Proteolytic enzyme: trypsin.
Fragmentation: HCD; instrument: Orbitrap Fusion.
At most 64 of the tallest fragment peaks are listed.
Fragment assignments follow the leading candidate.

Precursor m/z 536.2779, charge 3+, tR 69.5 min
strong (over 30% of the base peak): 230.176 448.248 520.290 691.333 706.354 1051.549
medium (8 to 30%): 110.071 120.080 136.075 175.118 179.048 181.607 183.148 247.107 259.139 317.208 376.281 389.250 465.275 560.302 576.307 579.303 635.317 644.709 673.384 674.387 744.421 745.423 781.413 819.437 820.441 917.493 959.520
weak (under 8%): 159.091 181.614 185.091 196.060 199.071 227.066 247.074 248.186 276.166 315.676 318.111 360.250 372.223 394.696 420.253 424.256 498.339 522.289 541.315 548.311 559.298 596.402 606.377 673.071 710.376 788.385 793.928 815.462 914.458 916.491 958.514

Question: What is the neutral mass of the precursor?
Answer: 1605.812 Da, where the mass equals 3 times (m/z − 1.00728).

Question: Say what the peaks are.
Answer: 175.118 (y1 +R), 276.166 (y2 +T), 389.250 (y3 +L), 520.290 (y4 +M), 635.317 (y5 +D), 706.354 (y6 +A), 819.437 (y7 +I), 916.491 (y8 +P), 691.333 (b4), 788.385 (b5 +P), 259.139 (y2-NH3), 372.223 (y3-NH3), 548.311 (a3), 318.111 (internal ADM)

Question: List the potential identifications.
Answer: (+229.16)-SMQDPIADMLTR
Confidence in the match: 99%

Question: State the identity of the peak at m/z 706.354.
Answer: At m/z 706.354 the ion is y6, which denotes the last 6 residues (ADMLTR), charge 1+.

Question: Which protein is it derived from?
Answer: Small ribosomal subunit protein uS8 (rpsH, P0A7W9), residues 2 to 13.

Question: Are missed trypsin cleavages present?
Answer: Zero missed sites.

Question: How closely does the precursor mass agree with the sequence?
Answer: The theoretical value, m/z 536.2759, yields a relative error of +3.8 ppm.